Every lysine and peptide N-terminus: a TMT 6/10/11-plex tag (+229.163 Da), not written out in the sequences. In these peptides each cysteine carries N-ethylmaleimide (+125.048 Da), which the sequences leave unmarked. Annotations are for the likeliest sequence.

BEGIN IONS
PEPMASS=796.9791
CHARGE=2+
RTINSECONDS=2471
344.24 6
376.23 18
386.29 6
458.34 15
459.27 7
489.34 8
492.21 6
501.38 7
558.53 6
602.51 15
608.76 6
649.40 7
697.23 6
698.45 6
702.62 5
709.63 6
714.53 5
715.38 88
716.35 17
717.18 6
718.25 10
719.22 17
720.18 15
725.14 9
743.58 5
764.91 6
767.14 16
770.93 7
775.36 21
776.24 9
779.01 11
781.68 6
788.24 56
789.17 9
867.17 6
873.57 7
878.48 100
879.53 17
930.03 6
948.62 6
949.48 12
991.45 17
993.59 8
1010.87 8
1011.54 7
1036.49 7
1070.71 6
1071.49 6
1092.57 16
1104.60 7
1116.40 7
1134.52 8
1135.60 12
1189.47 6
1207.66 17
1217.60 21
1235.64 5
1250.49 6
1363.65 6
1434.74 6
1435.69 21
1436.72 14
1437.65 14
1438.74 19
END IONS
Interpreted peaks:
ion	m/z
y1	376.23
b1	386.29
y2	489.34
b2	501.38
y3	602.51
b4-NH3	698.45
b4	715.38
b4 13C	716.35
p-H2O++	788.24
y5	878.48
y5 13C	879.53
b6	991.45
y6	993.59
y7	1092.57
b7	1104.60
y8	1207.66
b8	1217.60
Candidate: RDVDFELIK [secure]
Modified residues: only the fixed ones
Formula: C67[13C]8H123N15[15N]2O20
Monoisotopic mass: 1591.9339 Da
Precursor error: +6.1 ppm
Cleavages seen: 7 of 8
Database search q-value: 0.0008
Protein match: T-complex protein 1 subunit epsilon (Cct5, P80316)
Species: Mus musculus
Measured neutral mass: 1591.944 Da
Order not fixed by the main ion series: F5-E6

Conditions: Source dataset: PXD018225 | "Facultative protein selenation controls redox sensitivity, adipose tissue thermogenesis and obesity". The sample was obtained from Mus musculus. The proteins had been digested by trypsin. Mass spectrometer: LTQ Orbitrap Velos. Fragmentation method: CID. The fragment scans are low resolution (about ±0.5 m/z).